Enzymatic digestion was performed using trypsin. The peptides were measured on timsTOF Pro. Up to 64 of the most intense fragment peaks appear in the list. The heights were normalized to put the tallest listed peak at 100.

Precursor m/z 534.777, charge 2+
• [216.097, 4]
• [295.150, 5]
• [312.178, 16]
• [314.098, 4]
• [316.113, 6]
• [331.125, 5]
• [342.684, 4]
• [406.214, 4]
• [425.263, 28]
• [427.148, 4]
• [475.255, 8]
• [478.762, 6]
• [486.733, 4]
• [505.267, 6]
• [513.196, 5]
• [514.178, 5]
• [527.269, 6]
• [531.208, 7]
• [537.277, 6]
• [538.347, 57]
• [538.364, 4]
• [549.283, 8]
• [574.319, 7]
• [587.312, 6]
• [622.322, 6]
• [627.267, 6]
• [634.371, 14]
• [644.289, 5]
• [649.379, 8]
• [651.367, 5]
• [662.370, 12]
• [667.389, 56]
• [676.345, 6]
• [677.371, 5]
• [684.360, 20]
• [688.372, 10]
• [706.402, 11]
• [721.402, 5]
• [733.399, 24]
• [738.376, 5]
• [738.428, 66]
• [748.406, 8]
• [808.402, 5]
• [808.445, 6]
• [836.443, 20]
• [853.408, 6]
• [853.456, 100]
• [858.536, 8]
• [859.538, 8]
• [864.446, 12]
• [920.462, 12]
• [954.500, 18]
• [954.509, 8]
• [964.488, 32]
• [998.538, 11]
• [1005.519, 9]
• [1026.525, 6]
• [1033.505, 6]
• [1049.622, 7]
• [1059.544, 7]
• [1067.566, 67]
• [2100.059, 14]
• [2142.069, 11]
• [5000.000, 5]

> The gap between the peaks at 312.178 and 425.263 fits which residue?
With a residue mass of 113.084, leucine or isoleucine (L/I) matches the gap of 113.085.

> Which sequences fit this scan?
NTDAELIHR [99%]

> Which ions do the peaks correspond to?
b2 at 216.097, y2-NH3 at 295.150, y2 at 312.178, b3-NH3 at 314.098, int. DAE at 316.113, b3 at 331.125, y3 at 425.263, b5-H2O at 513.196, b5-NH3 at 514.178, b5 at 531.208, y4 at 538.347, b6-NH3 at 627.267, b6 at 644.289, y5-H2O at 649.379, y5 at 667.389, y6-NH3 at 721.402, y6 at 738.428, y7 at 853.456, y8 at 954.500

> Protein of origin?
Cilia- and flagella-associated protein 43 (EDS130_LOCUS22394, A0A814SG59, Adineta ricciae), residues 1533 to 1541; it is shared, with other genes numbering 2.